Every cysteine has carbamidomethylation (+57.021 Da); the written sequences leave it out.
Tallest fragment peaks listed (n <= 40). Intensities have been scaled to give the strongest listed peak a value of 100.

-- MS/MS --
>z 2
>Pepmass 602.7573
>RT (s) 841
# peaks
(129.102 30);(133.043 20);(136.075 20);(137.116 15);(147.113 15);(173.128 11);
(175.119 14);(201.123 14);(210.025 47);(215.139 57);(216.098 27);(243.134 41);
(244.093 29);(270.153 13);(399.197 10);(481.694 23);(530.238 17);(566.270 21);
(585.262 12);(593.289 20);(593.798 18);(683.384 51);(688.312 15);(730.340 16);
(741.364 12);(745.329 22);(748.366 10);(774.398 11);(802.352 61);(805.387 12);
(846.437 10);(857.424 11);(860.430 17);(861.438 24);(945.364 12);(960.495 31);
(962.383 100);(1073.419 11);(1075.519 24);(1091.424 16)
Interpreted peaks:
m/z 270.153: y2 +DK(+8.01)
m/z 399.197: y3 +E
m/z 530.238: y4 +M
m/z 688.312: y6 +SA
m/z 745.329: y7 +G
m/z 802.352: y8 +G
m/z 962.383: y9 +C
m/z 481.694: y9^2+
m/z 1091.424: y10 +E
m/z 243.134: b2 +LE
m/z 137.116: y1-H2O
m/z 945.364: y9-NH3
m/z 1073.419: y10-H2O
m/z 215.139: a2
m/z 216.098: int GSA
m/z 133.043: immonium C(cam)
Top candidate: LECGGSAMEDK(+8.01)
Match confidence: 99%
Alternatives: -
Intensity explained: 49%; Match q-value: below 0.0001; From protein: Retinaldehyde dehydrogenase 3 (ALDH1A3, P47895); Residues: 379-389

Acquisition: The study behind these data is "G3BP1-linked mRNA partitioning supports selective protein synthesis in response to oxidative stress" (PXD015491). Sample species: Homo sapiens. Digestion: trypsin. Note that the data were acquired on Orbitrap Fusion Lumos with HCD fragmentation.